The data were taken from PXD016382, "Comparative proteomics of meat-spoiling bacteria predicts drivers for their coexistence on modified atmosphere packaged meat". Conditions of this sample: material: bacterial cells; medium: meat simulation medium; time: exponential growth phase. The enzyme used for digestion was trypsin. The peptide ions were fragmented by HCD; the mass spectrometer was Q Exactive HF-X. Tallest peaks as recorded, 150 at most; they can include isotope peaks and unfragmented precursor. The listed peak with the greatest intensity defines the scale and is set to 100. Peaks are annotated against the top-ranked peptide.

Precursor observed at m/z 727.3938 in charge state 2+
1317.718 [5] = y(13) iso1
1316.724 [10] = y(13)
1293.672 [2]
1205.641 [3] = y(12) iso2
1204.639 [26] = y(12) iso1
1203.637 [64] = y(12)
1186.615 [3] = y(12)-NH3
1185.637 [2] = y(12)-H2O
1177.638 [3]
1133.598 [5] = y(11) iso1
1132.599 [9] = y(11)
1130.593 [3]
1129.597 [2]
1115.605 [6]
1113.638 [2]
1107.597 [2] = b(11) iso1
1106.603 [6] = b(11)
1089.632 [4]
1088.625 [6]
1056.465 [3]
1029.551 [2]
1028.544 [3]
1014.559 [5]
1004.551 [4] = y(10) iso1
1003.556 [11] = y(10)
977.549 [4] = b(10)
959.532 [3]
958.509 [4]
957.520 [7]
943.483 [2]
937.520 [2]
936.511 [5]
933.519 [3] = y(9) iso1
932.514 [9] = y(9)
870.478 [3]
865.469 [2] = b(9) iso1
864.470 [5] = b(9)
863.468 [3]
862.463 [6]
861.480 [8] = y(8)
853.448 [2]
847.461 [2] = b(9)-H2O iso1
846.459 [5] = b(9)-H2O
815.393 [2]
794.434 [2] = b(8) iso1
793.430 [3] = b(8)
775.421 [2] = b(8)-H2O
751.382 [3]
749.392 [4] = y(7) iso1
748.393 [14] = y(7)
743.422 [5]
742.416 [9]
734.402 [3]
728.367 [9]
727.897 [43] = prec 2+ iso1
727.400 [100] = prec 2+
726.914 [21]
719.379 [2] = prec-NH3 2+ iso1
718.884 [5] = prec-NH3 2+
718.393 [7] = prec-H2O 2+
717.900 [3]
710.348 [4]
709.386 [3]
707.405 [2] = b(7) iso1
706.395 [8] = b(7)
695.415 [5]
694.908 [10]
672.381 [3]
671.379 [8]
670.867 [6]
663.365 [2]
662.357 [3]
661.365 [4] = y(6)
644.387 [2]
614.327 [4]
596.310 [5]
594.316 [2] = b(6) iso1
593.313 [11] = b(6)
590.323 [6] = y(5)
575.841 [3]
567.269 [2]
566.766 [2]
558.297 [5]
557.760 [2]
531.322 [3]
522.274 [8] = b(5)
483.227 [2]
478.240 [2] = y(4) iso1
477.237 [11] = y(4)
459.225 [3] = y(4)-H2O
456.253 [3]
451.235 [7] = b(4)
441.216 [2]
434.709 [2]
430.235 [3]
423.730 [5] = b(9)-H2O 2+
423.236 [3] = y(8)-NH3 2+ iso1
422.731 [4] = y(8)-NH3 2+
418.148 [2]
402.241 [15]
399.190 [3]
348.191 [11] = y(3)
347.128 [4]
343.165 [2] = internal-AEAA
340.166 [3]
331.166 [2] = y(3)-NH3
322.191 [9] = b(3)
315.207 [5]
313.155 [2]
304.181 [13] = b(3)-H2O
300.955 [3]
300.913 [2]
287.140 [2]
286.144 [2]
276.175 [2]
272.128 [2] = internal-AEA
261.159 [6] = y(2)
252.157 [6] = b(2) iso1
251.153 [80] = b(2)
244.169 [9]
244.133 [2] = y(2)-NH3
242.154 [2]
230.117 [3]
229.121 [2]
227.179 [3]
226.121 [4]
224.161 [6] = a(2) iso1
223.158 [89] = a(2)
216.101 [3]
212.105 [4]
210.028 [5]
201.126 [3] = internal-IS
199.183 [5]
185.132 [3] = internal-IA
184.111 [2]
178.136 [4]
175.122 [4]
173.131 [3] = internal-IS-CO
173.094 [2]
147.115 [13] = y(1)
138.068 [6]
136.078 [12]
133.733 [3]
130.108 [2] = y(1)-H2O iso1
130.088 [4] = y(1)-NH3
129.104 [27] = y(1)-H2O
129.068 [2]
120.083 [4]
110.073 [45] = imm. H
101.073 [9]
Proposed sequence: HIAEAAISAIESNK (prob. 0.99)
Modified residues: none
Calculated monoisotopic mass: 1452.7573 Da
Precursor error: +10.9 ppm
Share of listed intensity explained: 69%
Bond coverage: 13 of 13
Probable second peptide in the scan: AGTM[Oxidation]TTVHAYTASQALQDAPK, charge 3, m/z 726.70; its peaks: b(2) 129.068 | b(3) 230.117 | y(2) 244.169 | y(3) 315.207 | y(4) 430.235 | y(5) 558.297 | y(6) 671.379 | y(7) 742.416 | y(8) 870.478 | y(10) 1028.544 | y(11) 1129.597